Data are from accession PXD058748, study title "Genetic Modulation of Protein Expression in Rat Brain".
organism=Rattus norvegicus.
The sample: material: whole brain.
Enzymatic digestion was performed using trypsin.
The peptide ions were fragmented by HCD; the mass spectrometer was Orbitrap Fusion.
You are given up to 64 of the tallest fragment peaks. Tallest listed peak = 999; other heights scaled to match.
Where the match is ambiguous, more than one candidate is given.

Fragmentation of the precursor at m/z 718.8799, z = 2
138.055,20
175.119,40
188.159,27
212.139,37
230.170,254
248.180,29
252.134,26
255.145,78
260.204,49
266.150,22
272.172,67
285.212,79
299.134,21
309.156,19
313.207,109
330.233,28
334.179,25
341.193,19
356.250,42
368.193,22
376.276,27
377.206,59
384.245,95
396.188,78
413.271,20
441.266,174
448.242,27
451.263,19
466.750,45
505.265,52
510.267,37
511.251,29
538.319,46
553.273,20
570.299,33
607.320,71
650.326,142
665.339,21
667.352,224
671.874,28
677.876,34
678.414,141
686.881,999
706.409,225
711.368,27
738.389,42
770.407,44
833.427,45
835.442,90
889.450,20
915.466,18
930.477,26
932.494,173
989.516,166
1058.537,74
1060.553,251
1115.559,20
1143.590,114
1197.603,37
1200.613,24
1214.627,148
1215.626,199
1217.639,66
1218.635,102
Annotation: prec-CH4SO²⁺ = 686.881 | whole tag = 230.170 | y12 = 1060.553 | b6-CH4SO = 706.409 | y7 = 667.352 | b3-CH4SO = 441.266 | y10 = 932.494 | y11 = 989.516 | y7-NH3 = 650.326 | b2-CH4SO = 384.245 | y9 = 835.442 | y2-NH3 = 255.145 | int PPGGS = 396.188 | y2 = 272.172 | b1 = 377.206 | b3 = 505.265 | b4-CH4SO = 538.319 | y10²⁺ = 466.750 | b6 = 770.407 | y8 = 738.389 | y1 = 175.119 | y6 = 570.299 | b2 = 448.242 | int GPP = 252.134 | y7²⁺ = 334.179 | int PPA = 266.150 | int PGGS = 299.134 | y6-NH3 = 553.273 | y3-H2O = 341.193 | int PPGG = 309.156 | y10-NH3 = 915.466
Assignment: [+229.1629]-M[+15.9949]AGPPAPPGGSPR
Estimated probability: 99%
Modifications: a TMT 6/10/11-plex tag on the N-terminus and oxidation on M1
Molecular formula: C59[13C]4H102N17[15N]O18S
Calculated mass: 1435.7445 Da
Mass error: +0.5 ppm
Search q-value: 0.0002
Protein's organism: Rattus norvegicus
Residues whose order the peaks leave open: P8-S11